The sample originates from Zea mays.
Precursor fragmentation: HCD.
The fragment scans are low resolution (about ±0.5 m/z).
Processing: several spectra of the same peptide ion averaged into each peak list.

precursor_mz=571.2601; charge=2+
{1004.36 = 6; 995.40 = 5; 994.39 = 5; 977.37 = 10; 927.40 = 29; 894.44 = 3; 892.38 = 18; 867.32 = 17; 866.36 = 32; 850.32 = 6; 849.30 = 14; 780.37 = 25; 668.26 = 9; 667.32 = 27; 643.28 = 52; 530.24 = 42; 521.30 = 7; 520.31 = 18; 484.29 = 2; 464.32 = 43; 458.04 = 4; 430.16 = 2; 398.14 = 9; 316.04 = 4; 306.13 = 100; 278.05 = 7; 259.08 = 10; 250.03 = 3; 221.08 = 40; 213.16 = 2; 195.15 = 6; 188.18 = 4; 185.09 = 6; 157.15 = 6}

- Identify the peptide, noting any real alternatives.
  M[Oxidation]QQAFVDMR
Estimated probability: 0.99
Could also be: none

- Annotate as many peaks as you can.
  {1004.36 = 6 [?]; 995.40 = 5 [?]; 994.39 = 5 [y8]; 977.37 = 10 [y8-17]; 927.40 = 29 [?]; 894.44 = 3 [?]; 892.38 = 18 [?]; 867.32 = 17 [y7 M+1]; 866.36 = 32 [y7]; 850.32 = 6 [y7-17 M+1]; 849.30 = 14 [y7-17]; 780.37 = 25 [?]; 668.26 = 9 [y5 M+1]; 667.32 = 27 [y5]; 643.28 = 52 [?]; 530.24 = 42 [?]; 521.30 = 7 [y4 M+1]; 520.31 = 18 [y4]; 484.29 = 2 [?]; 464.32 = 43 [?]; 458.04 = 4 [b4-17]; 430.16 = 2 [?]; 398.14 = 9 [?]; 316.04 = 4 [?]; 306.13 = 100 [y2]; 278.05 = 7 [?]; 259.08 = 10 [b2-17]; 250.03 = 3 [?]; 221.08 = 40 [?]; 213.16 = 2 [?]; 195.15 = 6 [?]; 188.18 = 4 [?]; 185.09 = 6 [?]; 157.15 = 6 [y1-18]}

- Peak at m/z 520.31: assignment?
  That peak, m/z 520.31, is y4: the last 4 residues (VDMR), charge 1+.